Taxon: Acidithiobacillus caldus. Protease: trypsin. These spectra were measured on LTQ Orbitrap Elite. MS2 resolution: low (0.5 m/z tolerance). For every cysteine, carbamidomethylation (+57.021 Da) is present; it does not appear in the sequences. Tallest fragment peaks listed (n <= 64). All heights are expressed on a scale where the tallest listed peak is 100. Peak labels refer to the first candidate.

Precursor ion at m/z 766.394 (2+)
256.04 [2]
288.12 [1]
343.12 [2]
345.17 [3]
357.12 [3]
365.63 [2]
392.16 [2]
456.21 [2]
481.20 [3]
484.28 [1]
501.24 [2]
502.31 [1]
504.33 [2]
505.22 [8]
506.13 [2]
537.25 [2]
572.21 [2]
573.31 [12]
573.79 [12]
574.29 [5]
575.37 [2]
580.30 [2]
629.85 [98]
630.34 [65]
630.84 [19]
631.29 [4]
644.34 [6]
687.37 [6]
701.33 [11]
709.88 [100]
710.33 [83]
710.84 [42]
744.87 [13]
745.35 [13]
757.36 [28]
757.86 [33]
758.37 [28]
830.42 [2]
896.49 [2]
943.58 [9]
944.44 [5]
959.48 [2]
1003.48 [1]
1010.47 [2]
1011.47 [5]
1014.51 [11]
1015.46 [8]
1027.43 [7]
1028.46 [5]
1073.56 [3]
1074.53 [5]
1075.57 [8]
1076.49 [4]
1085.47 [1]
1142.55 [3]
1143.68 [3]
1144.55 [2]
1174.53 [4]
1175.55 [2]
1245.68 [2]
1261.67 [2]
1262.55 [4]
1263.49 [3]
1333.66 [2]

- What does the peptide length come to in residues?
  A total of 13 residues.

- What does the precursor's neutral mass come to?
  1530.773 Da, the result of (m/z minus 1.00728) times 2.

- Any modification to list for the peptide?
  None.

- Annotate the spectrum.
  288.12 -> y2+ +RL, 505.22 -> y4+ +GC, 580.30 -> y9++, 629.85 -> y10++ +V, 687.37 -> y11++ +D, 572.21 -> b6+, 1027.43 -> b9+ +WIR, 701.33 -> b12++ +GCR, 644.34 -> y5-NH3+, 943.58 -> y7-NH3+, 1014.51 -> y8-NH3+, 1142.55 -> y9-NH3+, 1010.47 -> b9-NH3+, 345.17 -> a4+, 506.13 -> y4+ 13C, 944.44 -> y7-NH3+ 13C, 1015.46 -> y8-NH3+ 13C, 1028.46 -> b9+ 13C, 1143.68 -> y9-NH3+ 13C

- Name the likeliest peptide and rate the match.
  1. GTDVQAWIRGCRL: 99%